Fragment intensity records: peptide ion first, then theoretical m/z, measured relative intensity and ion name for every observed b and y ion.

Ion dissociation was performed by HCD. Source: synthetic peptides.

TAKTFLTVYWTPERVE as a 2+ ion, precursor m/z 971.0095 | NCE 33
```
148.060[6%] = y1
173.092[6%] = b2
301.187[16%] = b3
402.235[35%] = b4
403.230[17%] = y3
549.303[12%] = b5
629.325[51%] = y5
662.387[17%] = b6
730.373[35%] = y6
763.435[9%] = b7
862.503[9%] = b8
884.967[12%] = y14 2+
916.452[52%] = y7
1079.516[91%] = y8
1178.584[42%] = y9
1279.632[100%] = y10
1392.716[46%] = y11
1539.784[32%] = y12
1640.832[36%] = y13
```

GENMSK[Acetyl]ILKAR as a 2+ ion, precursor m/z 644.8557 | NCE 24
```
175.119[19%] = y1
187.071[12%] = b2
246.156[26%] = y2
301.114[30%] = b3
374.251[26%] = y3
429.282[12%] = y7 2+
432.155[7%] = b4
487.335[25%] = y4
494.802[15%] = y8 2+
519.187[3%] = b5
551.824[100%] = y9 2+
600.419[26%] = y5
616.345[18%] = y10 2+
689.292[9%] = b6
770.525[24%] = y6
857.557[58%] = y7
915.460[11%] = b8
988.597[13%] = y8
1043.555[3%] = b9
1102.640[12%] = y9
1114.593[11%] = b10
```

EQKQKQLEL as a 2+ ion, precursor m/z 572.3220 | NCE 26
```
132.102[8%] = y1
258.108[27%] = b2
261.145[22%] = y2
374.229[10%] = y3
385.711[3%] = b6 2+
386.203[5%] = b3
442.253[16%] = b7 2+
443.771[25%] = y7 2+
502.287[11%] = y4
506.775[100%] = b8 2+
507.801[30%] = y8 2+
514.262[12%] = b4
630.382[24%] = y5
642.357[7%] = b5
758.441[28%] = y6
770.416[13%] = b6
883.500[31%] = b7
886.536[56%] = y7
1012.542[5%] = b8
```

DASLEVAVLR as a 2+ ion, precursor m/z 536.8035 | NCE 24
```
175.119[7%] = y1
187.071[25%] = b2
274.103[26%] = b3
288.203[13%] = y2
343.713[1%] = y6 2+
387.187[8%] = b4
387.271[16%] = y3
400.255[3%] = y7 2+
443.771[10%] = y8 2+
458.309[44%] = y4
516.230[15%] = b5
557.377[60%] = y5
615.298[9%] = b6
686.336[5%] = b7
686.420[100%] = y6
785.404[3%] = b8
799.504[27%] = y7
886.536[39%] = y8
898.488[1%] = b9
957.573[1%] = y9
```

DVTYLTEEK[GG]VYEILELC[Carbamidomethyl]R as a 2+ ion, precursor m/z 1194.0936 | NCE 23
```
175.119[19%] = y1
316.150[12%] = b3
335.150[38%] = y2
448.234[41%] = y3
479.214[23%] = b4
577.276[60%] = y4
592.298[36%] = b5
690.360[69%] = y5
693.345[22%] = b6
803.444[43%] = y6
822.388[17%] = b7
898.448[27%] = y13 2+
932.487[50%] = y7
951.431[23%] = b8
954.990[24%] = y14 2+
1036.522[33%] = y15 2+
1087.046[34%] = y16 2+
1095.550[100%] = y8
1292.637[47%] = b10
1436.757[25%] = y10
1455.700[20%] = b11
1565.799[25%] = y11
1584.743[13%] = b12
1694.842[15%] = y12
1697.827[16%] = b13
1795.890[27%] = y13
1810.911[11%] = b14
```

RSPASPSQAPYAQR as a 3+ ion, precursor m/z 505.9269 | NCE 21
```
175.119[1%] = y1
298.661[5%] = b6 2+
303.178[1%] = y2
317.669[55%] = y5 2+
342.177[7%] = b7 2+
353.188[11%] = y6 2+
374.215[3%] = y3
406.206[21%] = b8 2+
412.230[5%] = b4
417.217[3%] = y7 2+
441.725[58%] = b9 2+
490.251[2%] = b10 2+
499.262[33%] = b5
509.259[12%] = y9 2+
537.278[5%] = y4
634.331[100%] = y5
683.347[7%] = b7
705.368[20%] = y6
811.406[12%] = b8
833.426[6%] = y7
882.443[19%] = b9
920.458[2%] = y8
```

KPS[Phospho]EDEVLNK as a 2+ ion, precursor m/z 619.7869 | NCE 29
```
147.113[38%] = y1
226.155[100%] = b2
261.156[74%] = y2
374.240[32%] = y3
473.308[22%] = y4
555.739[28%] = y9 2+
637.223[11%] = b5
717.378[7%] = y6
766.266[21%] = b6
846.420[18%] = y7
865.334[60%] = b7
978.418[58%] = b8
1013.419[39%] = y8
1092.461[17%] = b9
1110.471[10%] = y9
```

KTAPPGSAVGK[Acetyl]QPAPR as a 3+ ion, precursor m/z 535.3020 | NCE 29
```
175.119[3%] = y1
220.634[14%] = y4 2+
230.150[2%] = b2
272.172[12%] = y2
301.187[5%] = b3
320.177[2%] = b7 2+
343.209[4%] = y3
355.695[3%] = b8 2+
369.716[2%] = y6 2+
398.240[5%] = b4
440.262[100%] = y4
447.761[4%] = y8 2+
518.793[8%] = b11 2+
552.314[5%] = b6
568.320[26%] = y5
582.822[4%] = b12 2+
603.833[2%] = y12 2+
639.346[9%] = b7
652.359[7%] = y13 2+
710.383[33%] = b8
738.426[11%] = y6
795.447[58%] = y7
809.452[12%] = b9
866.473[5%] = b10
894.516[9%] = y8
1036.579[6%] = b11
1164.637[4%] = b12
```

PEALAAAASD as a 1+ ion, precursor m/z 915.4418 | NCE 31
```
221.077[4%] = y2
227.103[34%] = b2
298.140[100%] = b3
411.224[43%] = b4
434.188[3%] = y5
482.261[45%] = b5
553.298[64%] = b6
624.335[49%] = b7
695.372[19%] = b8
782.404[5%] = b9
```

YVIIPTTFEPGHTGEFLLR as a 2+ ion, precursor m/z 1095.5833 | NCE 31
```
175.119[3%] = y1
263.139[84%] = b2
376.223[57%] = b3
489.307[3%] = b4
548.355[4%] = y4
563.804[6%] = y10 2+
734.420[3%] = y6
752.383[5%] = y13 2+
802.907[3%] = y14 2+
835.467[6%] = y7
851.433[39%] = y15 2+
907.975[9%] = y16 2+
964.517[1%] = y17 2+
972.526[3%] = y8
1029.548[3%] = y9
1126.600[63%] = y10
1255.643[12%] = y11
1402.711[10%] = y12
1503.759[6%] = y13
1604.807[6%] = y14
1701.859[100%] = y15
1814.944[5%] = y16
1928.028[1%] = y17
```